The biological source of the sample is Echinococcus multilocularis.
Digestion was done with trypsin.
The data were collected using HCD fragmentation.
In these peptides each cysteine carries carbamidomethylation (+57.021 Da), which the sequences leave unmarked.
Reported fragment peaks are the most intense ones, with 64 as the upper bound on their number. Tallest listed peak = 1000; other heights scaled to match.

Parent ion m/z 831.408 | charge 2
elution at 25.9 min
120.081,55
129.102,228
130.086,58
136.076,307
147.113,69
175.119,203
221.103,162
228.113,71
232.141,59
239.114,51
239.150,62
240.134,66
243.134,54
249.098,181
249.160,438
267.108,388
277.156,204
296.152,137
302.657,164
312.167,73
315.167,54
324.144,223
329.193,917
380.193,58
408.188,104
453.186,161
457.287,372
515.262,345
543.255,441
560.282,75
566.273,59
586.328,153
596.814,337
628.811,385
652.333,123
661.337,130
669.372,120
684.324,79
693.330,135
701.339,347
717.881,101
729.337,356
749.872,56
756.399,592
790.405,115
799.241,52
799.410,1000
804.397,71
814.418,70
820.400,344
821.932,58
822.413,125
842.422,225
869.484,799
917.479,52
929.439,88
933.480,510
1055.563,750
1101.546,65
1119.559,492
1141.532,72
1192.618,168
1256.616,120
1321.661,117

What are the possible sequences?
YLEHWLSM[Oxidation]EKPGR
ID confidence: almost certain

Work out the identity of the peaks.
p-64^2 = 799.410, y3 = 329.193, y8-64 = 869.484, y9-64 = 1055.563, y7-64 = 756.399, y8 = 933.480, y9 = 1119.559, b4 = 543.255, a2 = 249.160, int(EH) = 267.108, y10^2 = 628.811, y4 = 457.287, b5 = 729.337, a5 = 701.339, a4 = 515.262, y7 = 820.400, y10-64^2 = 596.814, Y immonium = 136.076, b6 = 842.422, int(HW) = 324.144, b2 = 277.156, y1 = 175.119, int(EH-18) = 249.098, y10-64 = 1192.618, int(EHW) = 453.186, y5 = 586.328, int(HW-28) = 296.152, y11^2 = 693.330, y11-64^2 = 661.337, p-18^2 = 822.413, y10 = 1256.616, y11-64 = 1321.661, y12-64^2 = 717.881, b7 = 929.439, y11-18^2 = 684.324, y9^2 = 560.282, y3-17 = 312.167, b9-64 = 1141.532, a6 = 814.418, y9-18 = 1101.546, y2 = 232.141, int(LEHW) = 566.273, int(LEH) = 380.193, y12^2 = 749.872, int(LE) = 243.134, int(EH-28) = 239.114

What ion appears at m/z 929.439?
mz=929.439; ion=b7; description=the first 7 residues (YLEHWLS), charge 1+